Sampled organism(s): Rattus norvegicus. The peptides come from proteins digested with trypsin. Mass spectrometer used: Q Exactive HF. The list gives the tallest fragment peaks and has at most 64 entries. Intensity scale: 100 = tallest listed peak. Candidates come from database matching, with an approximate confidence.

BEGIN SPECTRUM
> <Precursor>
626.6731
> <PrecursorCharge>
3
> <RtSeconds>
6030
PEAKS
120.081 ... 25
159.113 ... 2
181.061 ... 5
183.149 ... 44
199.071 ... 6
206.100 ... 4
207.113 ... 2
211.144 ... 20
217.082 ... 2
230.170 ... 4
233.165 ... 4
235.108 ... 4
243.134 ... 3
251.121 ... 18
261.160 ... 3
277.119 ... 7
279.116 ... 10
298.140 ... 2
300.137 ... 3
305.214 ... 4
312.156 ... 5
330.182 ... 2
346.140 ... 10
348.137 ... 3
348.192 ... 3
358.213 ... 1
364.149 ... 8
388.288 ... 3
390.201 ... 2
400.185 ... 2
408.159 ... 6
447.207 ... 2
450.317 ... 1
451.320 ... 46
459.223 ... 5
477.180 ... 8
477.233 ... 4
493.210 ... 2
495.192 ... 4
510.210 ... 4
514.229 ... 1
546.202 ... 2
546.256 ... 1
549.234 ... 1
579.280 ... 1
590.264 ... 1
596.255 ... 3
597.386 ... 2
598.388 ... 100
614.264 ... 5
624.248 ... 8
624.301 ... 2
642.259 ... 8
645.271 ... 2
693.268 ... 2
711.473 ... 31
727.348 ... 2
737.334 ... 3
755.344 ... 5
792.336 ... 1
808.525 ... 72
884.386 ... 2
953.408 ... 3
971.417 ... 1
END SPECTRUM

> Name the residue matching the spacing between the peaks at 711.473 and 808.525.
The interval measures 97.052 and matches proline (P), residue mass 97.053.

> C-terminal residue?
K = lysine.

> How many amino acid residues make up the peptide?
A total of 13 residues.

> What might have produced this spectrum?
MFESFIESVPLFK[+304.2071], probability 99%

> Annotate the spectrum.
- 120.081: F immonium
- 183.149: internal-PL-CO
- 199.071: internal-ES-H2O
- 207.113: internal-SF-CO
- 211.144: internal-PL
- 217.082: internal-ES
- 233.165: internal-FI-CO
- 235.108: internal-SF
- 243.134: internal-IE
- 251.121: a2
- 261.160: internal-FI
- 277.119: internal-FE
- 279.116: b2
- 305.214: tag ion
- 330.182: internal-SFI-H2O
- 346.140: internal-FES-H2O
- 348.192: internal-SFI
- 358.213: internal-PLF
- 364.149: internal-FES
- 390.201: internal-FIE
- 408.159: b3
- 451.320: y1
- 477.180: b4-H2O
- 477.233: internal-ESFI
- 495.192: b4
- 598.388: y2
- 614.264: a5
- 624.248: b5-H2O
- 642.259: b5
- 711.473: y3
- 727.348: a6
- 737.334: b6-H2O
- 755.344: b6
- 808.525: y4
- 884.386: b7
- 953.408: b8-H2O
- 971.417: b8

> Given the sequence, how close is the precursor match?
A theoretical m/z of 626.6729 puts the error at +0.3 ppm.